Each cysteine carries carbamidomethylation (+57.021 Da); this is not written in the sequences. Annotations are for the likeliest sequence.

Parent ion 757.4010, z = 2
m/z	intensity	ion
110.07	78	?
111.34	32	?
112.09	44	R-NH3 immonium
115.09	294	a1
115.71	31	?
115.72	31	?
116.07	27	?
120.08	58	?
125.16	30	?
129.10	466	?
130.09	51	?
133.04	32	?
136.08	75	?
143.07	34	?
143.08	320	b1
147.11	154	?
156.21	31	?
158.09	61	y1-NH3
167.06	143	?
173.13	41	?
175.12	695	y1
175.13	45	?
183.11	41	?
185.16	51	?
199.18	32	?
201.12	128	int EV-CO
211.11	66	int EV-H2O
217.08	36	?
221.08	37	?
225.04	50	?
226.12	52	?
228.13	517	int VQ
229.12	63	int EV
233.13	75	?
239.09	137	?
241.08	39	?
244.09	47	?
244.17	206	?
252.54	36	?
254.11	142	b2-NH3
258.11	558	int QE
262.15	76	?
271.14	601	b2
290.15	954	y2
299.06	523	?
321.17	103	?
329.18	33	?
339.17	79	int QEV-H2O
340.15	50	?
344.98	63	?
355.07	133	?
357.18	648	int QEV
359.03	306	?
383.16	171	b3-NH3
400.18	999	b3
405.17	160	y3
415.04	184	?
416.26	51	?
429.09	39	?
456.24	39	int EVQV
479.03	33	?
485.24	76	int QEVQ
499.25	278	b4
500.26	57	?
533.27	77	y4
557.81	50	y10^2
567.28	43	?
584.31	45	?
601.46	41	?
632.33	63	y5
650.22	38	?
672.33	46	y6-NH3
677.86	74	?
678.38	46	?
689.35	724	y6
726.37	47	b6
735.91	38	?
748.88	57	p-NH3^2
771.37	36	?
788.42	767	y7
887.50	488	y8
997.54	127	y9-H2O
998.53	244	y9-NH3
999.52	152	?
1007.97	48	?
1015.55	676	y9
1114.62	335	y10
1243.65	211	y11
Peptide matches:
- [Carbamyl]-VQEVQVVGVKDDR (confidence 99%)
Chemical formula: C63H108N20O23
Share of listed intensity explained: 71%
From protein: Medium-chain acyl-CoA ligase ACSF2, mitochondrial (ACSF2, Q96CM8)
Protein positions: 535-547
Protein's organism: Homo sapiens
Measured neutral mass: 1512.787 Da
Order not fixed by the main ion series: none

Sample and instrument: Species of origin: Homo sapiens. Enzymatic digestion was performed using trypsin. Fragmentation method: HCD.